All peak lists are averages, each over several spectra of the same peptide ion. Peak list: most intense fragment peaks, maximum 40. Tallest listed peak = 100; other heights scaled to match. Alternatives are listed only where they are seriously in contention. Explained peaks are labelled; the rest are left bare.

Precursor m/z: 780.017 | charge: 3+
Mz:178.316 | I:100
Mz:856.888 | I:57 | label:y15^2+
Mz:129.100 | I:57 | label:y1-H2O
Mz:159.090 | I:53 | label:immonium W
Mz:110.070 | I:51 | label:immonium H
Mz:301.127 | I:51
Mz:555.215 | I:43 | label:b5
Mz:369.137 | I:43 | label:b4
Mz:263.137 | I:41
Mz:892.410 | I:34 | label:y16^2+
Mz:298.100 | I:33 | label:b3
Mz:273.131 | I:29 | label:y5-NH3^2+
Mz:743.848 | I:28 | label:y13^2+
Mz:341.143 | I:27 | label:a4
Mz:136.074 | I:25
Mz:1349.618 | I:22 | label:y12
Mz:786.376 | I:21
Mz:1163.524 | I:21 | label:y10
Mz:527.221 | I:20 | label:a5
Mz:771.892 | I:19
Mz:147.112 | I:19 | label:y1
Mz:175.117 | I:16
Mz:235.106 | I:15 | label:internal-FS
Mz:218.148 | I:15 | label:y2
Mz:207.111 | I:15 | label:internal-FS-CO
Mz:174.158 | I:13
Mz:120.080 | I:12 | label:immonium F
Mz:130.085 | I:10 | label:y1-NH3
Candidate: Q[Gln->pyro-Glu]EGAWAPEHSVTEFSHSQEAK (near certain)
Modifications: cyclisation to pyroglutamate on Q1; Formula: C102H144N28O36; Theoretical neutral mass: 2337.0298 Da; Share of listed intensity explained: 68%; Bonds covered: 9 of 20; From protein: Multifunctional conjugation protein TraI (traI, P14565); Taxon: Escherichia coli

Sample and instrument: organism=Escherichia coli. The experiment used HCD for fragmentation.